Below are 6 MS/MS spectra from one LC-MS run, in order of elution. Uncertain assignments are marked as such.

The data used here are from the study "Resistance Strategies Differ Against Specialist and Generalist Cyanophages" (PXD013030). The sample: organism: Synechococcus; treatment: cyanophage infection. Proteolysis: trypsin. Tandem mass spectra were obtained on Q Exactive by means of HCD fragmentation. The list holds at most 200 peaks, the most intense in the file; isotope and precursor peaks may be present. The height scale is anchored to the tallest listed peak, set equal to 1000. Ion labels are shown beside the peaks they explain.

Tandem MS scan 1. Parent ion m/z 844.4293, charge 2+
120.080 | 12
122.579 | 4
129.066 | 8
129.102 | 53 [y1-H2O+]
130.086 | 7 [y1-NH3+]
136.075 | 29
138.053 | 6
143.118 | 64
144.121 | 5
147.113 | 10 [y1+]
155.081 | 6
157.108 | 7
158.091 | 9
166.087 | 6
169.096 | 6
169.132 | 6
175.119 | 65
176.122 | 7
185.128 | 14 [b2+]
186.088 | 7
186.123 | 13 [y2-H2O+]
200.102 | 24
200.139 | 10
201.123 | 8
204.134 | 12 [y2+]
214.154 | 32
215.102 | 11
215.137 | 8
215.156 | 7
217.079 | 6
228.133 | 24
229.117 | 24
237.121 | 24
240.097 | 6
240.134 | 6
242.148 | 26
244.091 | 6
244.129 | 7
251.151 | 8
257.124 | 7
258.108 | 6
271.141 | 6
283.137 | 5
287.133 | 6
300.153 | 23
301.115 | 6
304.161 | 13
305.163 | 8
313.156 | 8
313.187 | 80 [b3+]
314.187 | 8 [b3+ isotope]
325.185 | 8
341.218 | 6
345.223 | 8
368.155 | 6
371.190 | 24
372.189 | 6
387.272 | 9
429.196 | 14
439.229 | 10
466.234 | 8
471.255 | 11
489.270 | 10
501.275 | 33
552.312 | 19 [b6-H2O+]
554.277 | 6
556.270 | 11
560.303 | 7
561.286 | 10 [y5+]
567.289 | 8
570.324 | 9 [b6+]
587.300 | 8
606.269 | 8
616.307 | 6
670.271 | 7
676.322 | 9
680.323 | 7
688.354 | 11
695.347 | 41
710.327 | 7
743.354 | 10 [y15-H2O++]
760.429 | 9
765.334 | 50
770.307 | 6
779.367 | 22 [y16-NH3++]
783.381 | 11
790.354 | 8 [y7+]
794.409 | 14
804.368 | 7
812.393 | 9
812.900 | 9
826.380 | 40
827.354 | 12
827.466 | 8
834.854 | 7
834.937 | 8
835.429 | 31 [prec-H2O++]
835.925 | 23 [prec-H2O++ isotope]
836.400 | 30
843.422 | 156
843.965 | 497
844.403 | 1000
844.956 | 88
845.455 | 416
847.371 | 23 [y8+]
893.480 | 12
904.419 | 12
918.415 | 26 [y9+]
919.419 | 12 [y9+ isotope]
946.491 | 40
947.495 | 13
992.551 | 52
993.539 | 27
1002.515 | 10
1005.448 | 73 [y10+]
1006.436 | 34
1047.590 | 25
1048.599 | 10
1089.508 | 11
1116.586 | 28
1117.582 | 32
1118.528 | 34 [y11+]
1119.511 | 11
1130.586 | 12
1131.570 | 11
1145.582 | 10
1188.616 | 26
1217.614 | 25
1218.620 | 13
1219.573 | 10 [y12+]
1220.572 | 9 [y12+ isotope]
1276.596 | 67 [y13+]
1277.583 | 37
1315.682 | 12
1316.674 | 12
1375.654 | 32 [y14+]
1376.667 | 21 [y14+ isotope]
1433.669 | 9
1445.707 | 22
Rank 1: IAQVGTISAGNDEEVGK, almost certain, 99%
Monoisotopic mass: 1686.8424 Da; Termini: one end was not made by the enzyme

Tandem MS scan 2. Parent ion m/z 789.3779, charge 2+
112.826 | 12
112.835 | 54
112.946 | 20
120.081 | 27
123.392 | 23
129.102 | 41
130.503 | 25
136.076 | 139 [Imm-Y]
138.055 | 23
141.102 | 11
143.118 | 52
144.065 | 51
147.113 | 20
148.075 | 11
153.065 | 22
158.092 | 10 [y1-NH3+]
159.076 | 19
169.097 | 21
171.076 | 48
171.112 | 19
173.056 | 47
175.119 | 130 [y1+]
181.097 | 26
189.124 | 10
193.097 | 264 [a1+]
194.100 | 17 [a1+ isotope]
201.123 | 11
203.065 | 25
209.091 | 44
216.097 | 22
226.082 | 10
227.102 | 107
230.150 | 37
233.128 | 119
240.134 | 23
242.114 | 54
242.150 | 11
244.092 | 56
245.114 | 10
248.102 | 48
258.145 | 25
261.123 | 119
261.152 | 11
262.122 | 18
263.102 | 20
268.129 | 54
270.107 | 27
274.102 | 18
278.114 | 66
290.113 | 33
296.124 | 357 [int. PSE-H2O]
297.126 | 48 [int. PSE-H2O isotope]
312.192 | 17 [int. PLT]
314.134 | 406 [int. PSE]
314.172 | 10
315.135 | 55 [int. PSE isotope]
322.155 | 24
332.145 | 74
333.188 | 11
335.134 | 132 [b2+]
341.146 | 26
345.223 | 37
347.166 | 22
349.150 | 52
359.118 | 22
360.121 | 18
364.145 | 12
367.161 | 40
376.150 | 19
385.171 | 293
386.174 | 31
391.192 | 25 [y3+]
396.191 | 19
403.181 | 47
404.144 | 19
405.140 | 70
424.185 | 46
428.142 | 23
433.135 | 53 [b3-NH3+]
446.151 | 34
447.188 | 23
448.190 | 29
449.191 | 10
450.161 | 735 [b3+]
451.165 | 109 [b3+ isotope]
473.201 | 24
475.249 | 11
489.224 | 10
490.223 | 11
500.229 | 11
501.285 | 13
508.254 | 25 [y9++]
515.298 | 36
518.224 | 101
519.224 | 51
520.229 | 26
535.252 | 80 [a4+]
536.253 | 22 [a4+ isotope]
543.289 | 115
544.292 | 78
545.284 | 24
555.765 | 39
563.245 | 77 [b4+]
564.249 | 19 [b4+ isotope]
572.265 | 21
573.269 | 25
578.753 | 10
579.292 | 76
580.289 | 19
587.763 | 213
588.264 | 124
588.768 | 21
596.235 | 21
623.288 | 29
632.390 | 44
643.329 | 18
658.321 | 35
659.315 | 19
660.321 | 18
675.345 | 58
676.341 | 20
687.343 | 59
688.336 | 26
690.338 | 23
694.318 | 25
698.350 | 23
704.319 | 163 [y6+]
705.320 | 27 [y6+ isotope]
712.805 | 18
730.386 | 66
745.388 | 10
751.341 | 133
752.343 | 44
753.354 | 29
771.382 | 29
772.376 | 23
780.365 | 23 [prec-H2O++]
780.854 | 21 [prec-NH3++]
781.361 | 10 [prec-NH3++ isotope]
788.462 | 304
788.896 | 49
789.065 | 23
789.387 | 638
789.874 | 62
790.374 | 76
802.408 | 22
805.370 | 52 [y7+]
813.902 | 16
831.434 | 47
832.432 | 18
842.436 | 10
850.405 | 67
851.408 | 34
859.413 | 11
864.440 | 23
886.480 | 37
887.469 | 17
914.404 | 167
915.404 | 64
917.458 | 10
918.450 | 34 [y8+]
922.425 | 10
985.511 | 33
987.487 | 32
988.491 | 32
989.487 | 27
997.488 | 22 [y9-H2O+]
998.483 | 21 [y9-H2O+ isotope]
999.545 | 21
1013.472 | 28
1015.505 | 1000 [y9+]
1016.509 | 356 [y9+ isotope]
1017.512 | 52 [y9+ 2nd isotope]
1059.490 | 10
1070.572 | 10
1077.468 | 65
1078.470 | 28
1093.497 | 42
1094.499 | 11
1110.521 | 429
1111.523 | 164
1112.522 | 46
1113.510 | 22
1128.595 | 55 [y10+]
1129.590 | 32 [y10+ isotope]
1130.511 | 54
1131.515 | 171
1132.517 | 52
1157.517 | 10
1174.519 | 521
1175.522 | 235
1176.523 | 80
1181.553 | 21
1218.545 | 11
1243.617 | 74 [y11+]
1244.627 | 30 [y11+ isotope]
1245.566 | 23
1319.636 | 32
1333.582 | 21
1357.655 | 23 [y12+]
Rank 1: [Carbamidomethyl]-YNDIPLTPSESER, highly likely, 90%
Monoisotopic mass: 1576.7369 Da

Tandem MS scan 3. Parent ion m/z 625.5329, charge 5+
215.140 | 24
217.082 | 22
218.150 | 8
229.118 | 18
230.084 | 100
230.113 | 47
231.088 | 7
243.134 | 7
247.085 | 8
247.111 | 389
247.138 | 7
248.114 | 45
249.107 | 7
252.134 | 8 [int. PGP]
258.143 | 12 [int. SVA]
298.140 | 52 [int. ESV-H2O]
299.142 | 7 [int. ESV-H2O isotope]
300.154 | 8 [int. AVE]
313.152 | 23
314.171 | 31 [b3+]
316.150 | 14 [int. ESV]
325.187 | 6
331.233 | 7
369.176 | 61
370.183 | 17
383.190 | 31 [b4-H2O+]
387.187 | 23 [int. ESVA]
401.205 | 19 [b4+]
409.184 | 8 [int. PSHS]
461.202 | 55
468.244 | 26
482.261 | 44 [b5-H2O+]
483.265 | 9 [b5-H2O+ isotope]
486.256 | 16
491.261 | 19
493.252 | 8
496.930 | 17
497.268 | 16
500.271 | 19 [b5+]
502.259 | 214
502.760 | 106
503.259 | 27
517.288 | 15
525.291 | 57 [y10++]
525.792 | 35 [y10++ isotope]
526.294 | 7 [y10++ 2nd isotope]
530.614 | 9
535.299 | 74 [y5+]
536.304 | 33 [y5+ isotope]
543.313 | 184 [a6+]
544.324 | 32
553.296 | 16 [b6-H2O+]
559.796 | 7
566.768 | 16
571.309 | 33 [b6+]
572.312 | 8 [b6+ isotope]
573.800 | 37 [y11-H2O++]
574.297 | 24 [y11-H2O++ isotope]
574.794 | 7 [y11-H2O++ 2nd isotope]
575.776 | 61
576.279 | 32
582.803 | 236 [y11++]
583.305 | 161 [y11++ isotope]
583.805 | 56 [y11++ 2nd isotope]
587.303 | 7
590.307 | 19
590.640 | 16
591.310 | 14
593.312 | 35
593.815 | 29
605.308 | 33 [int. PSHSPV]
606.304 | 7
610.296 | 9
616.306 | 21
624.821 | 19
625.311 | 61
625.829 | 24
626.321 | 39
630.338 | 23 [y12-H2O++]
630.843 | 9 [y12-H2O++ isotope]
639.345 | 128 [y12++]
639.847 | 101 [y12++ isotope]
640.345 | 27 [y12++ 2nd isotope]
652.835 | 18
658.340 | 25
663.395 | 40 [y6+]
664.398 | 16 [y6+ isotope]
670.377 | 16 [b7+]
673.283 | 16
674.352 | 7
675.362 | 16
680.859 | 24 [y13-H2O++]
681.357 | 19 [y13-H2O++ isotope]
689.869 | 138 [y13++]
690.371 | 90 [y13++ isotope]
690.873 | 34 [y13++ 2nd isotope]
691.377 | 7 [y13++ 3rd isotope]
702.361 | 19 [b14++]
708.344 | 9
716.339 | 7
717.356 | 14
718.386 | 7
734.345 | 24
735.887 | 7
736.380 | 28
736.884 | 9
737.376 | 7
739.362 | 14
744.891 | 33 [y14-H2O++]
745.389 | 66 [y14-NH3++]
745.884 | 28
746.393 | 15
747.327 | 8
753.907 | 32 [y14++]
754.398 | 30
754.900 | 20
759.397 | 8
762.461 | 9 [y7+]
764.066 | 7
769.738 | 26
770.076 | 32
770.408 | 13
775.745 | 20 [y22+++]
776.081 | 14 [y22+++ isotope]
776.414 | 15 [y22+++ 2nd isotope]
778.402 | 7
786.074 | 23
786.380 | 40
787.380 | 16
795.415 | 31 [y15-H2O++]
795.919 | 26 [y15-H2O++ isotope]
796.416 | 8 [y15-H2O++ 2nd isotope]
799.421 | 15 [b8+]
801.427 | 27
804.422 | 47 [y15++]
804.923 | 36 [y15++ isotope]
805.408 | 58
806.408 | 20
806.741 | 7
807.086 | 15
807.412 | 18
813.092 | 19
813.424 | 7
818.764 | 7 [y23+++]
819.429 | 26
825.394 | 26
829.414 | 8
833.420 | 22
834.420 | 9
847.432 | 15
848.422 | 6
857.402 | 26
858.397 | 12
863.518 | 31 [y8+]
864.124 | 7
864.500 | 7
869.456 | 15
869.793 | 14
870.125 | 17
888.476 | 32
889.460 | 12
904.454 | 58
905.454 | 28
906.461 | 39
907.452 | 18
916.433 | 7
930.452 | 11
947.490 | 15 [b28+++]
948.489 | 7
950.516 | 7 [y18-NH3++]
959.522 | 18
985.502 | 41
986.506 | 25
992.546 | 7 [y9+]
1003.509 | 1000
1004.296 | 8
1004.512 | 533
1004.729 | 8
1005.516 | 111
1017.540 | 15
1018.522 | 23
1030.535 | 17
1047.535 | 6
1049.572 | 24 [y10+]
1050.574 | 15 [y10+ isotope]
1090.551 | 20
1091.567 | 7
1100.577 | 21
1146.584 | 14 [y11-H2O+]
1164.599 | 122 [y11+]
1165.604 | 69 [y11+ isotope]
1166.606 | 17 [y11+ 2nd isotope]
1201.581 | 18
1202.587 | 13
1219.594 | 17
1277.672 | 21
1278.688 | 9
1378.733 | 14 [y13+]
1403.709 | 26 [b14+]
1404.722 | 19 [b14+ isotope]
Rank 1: AIESVAVEPSHSPVITQTIN[Deamidated]GETVKPGPHK, almost certain, 99%
Monoisotopic mass: 3122.6248 Da

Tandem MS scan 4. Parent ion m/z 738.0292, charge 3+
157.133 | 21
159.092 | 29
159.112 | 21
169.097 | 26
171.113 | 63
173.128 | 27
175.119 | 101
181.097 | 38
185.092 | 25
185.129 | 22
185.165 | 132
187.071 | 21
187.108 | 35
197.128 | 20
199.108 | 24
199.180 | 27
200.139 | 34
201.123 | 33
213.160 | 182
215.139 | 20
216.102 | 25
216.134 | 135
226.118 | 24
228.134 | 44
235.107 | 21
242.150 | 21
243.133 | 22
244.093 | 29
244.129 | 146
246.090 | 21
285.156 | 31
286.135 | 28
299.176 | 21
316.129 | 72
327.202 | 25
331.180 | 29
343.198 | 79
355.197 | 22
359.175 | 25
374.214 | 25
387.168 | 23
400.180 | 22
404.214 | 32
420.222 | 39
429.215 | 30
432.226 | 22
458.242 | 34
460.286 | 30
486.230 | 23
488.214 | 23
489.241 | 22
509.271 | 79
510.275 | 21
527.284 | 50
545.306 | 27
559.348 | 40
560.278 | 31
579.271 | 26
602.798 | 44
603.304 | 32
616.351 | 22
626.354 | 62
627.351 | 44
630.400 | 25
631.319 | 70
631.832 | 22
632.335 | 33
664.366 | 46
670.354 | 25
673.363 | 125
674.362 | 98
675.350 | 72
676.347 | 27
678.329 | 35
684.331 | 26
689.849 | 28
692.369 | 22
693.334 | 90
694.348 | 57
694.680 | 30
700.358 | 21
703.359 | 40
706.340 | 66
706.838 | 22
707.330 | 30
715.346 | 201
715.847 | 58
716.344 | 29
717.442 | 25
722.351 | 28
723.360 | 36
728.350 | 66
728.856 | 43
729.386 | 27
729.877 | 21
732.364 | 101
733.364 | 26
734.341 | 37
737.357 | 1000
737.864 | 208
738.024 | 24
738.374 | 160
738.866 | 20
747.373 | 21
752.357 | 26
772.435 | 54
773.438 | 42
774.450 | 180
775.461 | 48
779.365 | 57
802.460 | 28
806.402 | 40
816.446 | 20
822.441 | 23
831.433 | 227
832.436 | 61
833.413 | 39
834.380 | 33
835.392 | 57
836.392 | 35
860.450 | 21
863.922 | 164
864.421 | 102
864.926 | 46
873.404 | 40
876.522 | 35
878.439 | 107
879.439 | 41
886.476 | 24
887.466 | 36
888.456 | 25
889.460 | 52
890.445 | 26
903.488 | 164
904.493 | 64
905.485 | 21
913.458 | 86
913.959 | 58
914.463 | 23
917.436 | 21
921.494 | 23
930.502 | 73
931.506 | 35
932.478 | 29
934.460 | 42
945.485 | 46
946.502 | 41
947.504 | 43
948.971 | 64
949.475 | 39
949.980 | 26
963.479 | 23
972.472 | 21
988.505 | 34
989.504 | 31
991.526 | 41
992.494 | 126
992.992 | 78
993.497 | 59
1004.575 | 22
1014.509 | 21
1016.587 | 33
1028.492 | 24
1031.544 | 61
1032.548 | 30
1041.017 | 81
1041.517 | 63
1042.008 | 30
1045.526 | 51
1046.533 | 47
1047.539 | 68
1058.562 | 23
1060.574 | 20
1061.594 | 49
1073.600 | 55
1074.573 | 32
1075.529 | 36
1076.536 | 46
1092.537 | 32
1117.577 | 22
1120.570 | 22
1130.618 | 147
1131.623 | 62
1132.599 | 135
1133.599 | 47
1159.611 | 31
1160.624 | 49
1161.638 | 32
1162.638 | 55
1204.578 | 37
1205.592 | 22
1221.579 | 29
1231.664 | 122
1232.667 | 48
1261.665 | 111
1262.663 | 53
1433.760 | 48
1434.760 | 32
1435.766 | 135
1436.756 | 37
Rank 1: not identified

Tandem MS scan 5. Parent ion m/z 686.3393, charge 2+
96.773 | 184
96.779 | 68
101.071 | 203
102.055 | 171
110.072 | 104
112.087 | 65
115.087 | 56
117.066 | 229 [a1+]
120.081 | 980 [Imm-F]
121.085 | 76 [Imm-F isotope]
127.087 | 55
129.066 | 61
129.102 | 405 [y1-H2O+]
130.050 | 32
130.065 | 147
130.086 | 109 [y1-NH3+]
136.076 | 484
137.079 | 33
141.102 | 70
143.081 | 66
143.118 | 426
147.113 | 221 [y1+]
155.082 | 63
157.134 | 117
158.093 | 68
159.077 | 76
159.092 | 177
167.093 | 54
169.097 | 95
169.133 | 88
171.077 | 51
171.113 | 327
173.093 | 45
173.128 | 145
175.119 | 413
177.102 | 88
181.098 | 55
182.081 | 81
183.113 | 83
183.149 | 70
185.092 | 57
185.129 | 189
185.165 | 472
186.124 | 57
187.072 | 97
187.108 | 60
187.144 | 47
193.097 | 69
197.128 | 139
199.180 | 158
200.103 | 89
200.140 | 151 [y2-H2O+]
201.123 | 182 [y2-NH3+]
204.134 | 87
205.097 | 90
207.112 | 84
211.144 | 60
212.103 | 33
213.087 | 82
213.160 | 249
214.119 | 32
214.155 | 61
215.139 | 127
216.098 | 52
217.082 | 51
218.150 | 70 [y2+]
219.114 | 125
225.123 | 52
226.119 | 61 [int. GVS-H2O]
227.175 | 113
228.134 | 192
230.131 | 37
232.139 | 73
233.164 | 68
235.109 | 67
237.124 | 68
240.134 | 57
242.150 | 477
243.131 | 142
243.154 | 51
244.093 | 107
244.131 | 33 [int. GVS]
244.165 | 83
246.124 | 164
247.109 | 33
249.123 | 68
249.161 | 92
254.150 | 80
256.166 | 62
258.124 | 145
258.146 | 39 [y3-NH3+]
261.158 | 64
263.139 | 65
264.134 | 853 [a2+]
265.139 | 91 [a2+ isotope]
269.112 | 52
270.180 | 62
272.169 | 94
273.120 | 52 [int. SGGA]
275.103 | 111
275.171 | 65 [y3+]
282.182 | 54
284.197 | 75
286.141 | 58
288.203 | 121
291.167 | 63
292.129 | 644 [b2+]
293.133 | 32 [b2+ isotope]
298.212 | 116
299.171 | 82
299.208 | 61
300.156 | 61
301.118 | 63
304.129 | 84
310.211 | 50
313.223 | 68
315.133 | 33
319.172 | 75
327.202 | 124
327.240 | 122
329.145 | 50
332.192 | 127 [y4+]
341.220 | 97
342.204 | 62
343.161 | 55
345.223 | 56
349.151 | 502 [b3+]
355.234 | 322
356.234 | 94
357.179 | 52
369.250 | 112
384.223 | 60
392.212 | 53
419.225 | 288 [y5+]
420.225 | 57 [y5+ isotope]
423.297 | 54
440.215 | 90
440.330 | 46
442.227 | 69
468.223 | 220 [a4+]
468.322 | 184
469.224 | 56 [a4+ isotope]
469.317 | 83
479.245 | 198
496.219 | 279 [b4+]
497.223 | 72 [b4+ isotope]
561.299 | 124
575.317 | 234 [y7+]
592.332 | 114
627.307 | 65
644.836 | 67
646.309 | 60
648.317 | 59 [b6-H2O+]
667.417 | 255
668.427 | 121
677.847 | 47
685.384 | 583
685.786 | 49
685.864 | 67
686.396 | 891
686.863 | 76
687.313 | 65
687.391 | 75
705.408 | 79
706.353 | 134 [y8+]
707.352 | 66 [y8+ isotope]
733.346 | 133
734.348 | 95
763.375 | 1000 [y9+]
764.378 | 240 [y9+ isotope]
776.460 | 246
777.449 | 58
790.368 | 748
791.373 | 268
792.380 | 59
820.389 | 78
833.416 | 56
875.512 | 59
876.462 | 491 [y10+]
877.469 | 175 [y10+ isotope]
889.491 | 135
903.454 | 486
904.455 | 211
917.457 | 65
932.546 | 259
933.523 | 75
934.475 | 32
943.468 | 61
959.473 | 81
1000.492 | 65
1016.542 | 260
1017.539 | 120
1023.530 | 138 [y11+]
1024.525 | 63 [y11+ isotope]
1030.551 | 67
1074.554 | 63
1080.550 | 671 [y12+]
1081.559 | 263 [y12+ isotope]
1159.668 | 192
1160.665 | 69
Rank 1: [Carbamidomethyl]-SFGFIGMGVSGGAK, more likely than not, 70%; alternatively something else, less likely, 30%

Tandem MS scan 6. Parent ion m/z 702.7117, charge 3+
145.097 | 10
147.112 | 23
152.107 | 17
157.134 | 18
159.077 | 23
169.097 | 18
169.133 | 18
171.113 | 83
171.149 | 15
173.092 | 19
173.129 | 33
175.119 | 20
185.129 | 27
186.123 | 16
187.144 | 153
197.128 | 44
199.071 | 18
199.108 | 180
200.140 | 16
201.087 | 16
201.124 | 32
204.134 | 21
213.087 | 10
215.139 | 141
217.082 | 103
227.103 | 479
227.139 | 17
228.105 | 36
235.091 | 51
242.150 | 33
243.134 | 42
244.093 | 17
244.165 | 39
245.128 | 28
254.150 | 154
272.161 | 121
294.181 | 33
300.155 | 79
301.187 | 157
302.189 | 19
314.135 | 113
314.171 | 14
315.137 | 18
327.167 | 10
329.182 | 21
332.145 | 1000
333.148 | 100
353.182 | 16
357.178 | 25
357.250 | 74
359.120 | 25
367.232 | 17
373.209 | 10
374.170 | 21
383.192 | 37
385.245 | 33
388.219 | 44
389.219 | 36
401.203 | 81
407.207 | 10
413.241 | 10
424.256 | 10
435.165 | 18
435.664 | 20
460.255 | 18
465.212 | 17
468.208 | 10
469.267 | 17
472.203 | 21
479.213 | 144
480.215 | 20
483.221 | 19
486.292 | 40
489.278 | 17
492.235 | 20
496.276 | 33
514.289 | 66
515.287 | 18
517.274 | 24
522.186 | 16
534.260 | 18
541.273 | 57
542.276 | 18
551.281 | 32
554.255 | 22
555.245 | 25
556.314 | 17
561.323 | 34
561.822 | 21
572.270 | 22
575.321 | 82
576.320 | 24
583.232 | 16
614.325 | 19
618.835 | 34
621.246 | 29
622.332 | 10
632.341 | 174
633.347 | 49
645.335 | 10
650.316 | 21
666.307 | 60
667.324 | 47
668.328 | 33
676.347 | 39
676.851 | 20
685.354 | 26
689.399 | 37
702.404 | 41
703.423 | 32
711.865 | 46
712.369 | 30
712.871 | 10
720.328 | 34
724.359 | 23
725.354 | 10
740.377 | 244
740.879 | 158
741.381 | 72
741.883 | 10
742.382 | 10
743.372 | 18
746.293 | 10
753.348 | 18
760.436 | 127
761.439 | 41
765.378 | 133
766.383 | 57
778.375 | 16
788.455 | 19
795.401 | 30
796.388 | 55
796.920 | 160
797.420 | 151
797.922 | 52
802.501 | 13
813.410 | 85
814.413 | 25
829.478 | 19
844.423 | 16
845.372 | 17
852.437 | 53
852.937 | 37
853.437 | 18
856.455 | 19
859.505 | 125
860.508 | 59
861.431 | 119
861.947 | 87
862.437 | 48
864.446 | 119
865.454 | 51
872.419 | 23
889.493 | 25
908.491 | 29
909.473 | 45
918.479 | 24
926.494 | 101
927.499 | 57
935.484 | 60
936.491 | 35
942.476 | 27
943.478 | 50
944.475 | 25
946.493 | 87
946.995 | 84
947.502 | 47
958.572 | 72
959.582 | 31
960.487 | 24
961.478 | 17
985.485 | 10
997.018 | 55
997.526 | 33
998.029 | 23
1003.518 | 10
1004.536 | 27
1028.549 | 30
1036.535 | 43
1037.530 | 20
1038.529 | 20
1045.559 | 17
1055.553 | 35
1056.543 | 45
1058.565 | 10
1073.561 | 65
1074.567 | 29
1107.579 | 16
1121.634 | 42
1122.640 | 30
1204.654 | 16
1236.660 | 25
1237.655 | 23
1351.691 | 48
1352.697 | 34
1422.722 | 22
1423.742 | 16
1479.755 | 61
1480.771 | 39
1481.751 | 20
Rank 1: unidentified